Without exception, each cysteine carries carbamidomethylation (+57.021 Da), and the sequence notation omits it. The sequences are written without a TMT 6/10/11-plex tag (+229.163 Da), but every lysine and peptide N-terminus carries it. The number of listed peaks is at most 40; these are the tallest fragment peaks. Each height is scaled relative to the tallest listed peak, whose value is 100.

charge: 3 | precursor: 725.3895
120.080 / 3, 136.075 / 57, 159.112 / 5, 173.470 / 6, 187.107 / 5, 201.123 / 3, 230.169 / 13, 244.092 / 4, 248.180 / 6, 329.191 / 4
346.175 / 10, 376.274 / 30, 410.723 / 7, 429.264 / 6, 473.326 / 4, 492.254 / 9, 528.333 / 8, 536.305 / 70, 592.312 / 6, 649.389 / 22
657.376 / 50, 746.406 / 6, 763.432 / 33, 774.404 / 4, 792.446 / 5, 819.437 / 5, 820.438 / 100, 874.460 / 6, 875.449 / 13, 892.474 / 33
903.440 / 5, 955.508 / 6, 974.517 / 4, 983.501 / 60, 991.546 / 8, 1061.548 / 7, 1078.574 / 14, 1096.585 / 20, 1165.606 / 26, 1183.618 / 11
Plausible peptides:
1) AQVEYYLSVENLCK, 0.99
PTMs: only the fixed ones | Chemical formula: C92[13C]8H158N20[15N]2O29S | Intensity explained: 90% | Bond coverage: 12 of 13 | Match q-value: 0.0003 | Protein: HTH La-type RNA-binding domain-containing protein (CTHT_0009940, G0S0G5) | Residues: 654-667 | Protein's organism: Chaetomium thermophilum | Measured neutral mass: 2173.147 Da | Order taken from the database: A1-Q2
Ion assignments: 376.274 y1; 536.305 y2; 649.389 y3; 763.432 y4; 892.474 y5; 991.546 y6; 1078.574 y7; 429.264 b2; 528.333 b3; 657.376 b4; 820.438 b5; 983.501 b6; 1096.585 b7; 1183.618 b8; 746.406 y4-NH3; 874.460 y5-H2O; 875.449 y5-NH3; 974.517 y6-NH3; 1061.548 y7-NH3; 1165.606 b8-H2O; 792.446 a5; 955.508 a6; 159.112 int SV-CO; 187.107 int SV; 201.123 int LS; 244.092 int EN; 136.075 immonium Y; 230.169 intact tag

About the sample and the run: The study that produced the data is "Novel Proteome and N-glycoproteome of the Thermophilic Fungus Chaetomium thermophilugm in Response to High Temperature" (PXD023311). In terms of species, the sample is from Thermochaetoides thermophila. Recorded for this sample: strain: CGMCC 3.17990; material: mycelium; medium: CCM medium; time: 3 days growth; temperature: 30, 50 and 55 °C mixed in one TMT set; fraction: 7. The protease used was trypsin. Precursors were fragmented using HCD; instrument: Q Exactive Plus.